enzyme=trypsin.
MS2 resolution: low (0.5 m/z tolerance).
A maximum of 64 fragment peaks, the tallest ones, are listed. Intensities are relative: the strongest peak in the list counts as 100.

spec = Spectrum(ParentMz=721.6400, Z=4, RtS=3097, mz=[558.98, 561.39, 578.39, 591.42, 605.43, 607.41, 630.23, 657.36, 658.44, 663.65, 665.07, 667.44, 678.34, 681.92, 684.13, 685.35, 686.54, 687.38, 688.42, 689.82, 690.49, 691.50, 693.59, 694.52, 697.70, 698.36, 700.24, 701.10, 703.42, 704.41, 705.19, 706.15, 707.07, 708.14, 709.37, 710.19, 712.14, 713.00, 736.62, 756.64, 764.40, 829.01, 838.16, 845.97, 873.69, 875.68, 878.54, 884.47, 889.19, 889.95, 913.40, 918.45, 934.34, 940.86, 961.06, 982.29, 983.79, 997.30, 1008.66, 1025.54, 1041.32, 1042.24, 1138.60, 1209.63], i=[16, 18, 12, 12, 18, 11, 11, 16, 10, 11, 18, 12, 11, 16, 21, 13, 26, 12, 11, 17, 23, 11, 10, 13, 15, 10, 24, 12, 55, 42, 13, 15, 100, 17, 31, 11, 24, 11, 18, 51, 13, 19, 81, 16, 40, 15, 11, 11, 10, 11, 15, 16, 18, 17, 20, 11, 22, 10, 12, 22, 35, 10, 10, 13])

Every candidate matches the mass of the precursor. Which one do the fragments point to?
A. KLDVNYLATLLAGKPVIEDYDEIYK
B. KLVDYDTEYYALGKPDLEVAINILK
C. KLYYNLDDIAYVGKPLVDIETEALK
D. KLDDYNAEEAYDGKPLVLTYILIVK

C, peptide KLYYNLDDIAYVGKPLVDIETEALK. Matches (b and y ions) = 8 for A, 7 for B, 25 for C and 6 for D.

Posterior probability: 0.99
Peak annotations: 561.39 (y5), 690.49 (y6), 691.50 (y6 M+1), 707.07 (y13++), 736.62 (b12++), 756.64 (y14++), 829.01 (b14++ or y15-H2O++), 838.16 (y15++), 873.69 (y16++), 918.45 (y8), 934.34 (b16++), 983.79 (b17++), 1025.54 (b8), 1041.32 (b18++), 1138.60 (b9), 1209.63 (b10)